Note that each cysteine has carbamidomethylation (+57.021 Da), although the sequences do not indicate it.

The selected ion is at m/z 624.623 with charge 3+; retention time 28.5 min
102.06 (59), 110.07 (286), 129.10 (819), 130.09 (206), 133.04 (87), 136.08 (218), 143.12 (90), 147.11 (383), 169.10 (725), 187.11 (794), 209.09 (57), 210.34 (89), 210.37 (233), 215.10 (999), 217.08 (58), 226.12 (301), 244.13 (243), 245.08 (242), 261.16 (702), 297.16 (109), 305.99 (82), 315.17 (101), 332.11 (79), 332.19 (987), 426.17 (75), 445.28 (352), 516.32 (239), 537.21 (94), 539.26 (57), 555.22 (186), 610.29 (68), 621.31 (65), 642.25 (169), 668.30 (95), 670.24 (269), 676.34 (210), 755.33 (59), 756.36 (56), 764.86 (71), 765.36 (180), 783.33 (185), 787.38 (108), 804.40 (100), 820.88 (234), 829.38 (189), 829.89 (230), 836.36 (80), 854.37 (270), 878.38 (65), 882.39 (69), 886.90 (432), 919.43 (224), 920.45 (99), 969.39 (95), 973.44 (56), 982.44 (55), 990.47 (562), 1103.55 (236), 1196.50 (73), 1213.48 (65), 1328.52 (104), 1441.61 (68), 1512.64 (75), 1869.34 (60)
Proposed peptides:
1. VDESSNHLADQCAIANK (0.99)
Modifications: only the fixed ones
Elemental formula: C75H122N24O30S
Share of listed intensity explained: 70%
Precursor neutral mass: 1870.847 Da
Residues whose order the peaks leave open: S4-H7
Fragment annotation: imm E at 102.06, imm H at 110.07, y1-18 at 129.10, y1-17 at 130.09, imm C(cam) at 133.04, y1 at 147.11, a2 at 187.11, b2 at 215.10, internal-ES at 217.08, y2-17 at 244.13, internal-DE at 245.08, y2 at 261.16, y3-17 at 315.17, internal-DES at 332.11, y3 at 332.19, internal-SSNH at 426.17, y4 at 445.28, y5 at 516.32, y6 at 676.34, y14^2 at 764.86, y7-17 at 787.38, y7 at 804.40, y15-17^2 at 820.88, y15^2 at 829.38, y15^2 13C at 829.89, b16-18^2 at 854.37, y16-17^2 at 878.38, b8 at 882.39, y16^2 at 886.90, y8 at 919.43, y9-17 at 973.44, y9 at 990.47, y10 at 1103.55

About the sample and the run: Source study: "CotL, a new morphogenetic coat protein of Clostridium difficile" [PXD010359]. Sample from Clostridioides difficile 630. Sample details: strain: 630; material: spores; extract: total spore proteins, urea 8 M. Digestion protease: trypsin. MS2 spectra: HCD, acquired on Q Exactive HF.